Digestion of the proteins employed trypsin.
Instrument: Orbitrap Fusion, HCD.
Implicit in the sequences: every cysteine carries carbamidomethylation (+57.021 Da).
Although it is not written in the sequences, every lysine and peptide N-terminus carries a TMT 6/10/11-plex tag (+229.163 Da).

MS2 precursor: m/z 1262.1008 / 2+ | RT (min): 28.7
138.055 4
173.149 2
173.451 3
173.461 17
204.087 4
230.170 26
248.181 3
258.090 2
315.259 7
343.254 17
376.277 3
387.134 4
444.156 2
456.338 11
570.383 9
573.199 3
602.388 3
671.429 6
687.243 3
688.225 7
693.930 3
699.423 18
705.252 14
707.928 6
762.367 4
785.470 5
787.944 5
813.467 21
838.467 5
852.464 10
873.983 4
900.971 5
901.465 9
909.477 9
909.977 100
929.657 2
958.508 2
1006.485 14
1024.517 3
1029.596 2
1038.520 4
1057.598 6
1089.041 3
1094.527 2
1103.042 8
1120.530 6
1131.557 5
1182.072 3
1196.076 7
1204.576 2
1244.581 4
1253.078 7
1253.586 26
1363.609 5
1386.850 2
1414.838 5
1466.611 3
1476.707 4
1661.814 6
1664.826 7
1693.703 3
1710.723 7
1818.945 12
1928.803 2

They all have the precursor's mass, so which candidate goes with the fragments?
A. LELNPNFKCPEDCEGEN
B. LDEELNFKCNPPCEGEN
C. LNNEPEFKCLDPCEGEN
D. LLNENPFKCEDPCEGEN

The answer is D.

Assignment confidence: secure, 99%
Ions assigned:
* 230.170 = tag ion
* 258.090 = internal PC
* 315.259 = a1
* 343.254 = b1
* 387.134 = internal PCE
* 444.156 = internal PCEG
* 456.338 = b2
* 570.383 = b3
* 573.199 = internal PCEGE
* 602.388 = internal PFK
* 671.429 = a4
* 687.243 = y6-H2O
* 688.225 = y6-NH3
* 699.423 = b4
* 705.252 = y6
* 707.928 = b8++
* 762.367 = internal KCED
* 785.470 = a5
* 787.944 = b9++
* 813.467 = b5
* 852.464 = b10++
* 900.971 = b11-H2O++
* 901.465 = b11-NH3++
* 909.977 = b11++
* 958.508 = b12++
* 1006.485 = internal PFKCED
* 1029.596 = a7
* 1038.520 = b13++
* 1057.598 = b7
* 1094.527 = b14-NH3++
* 1103.042 = b14++
* 1131.557 = b15++
* 1196.076 = b16++
* 1253.586 = p-NH3++
* 1386.850 = a8
* 1414.838 = b8
* 1466.611 = y10
* 1693.703 = y12-NH3
* 1710.723 = y12
* 1818.945 = b11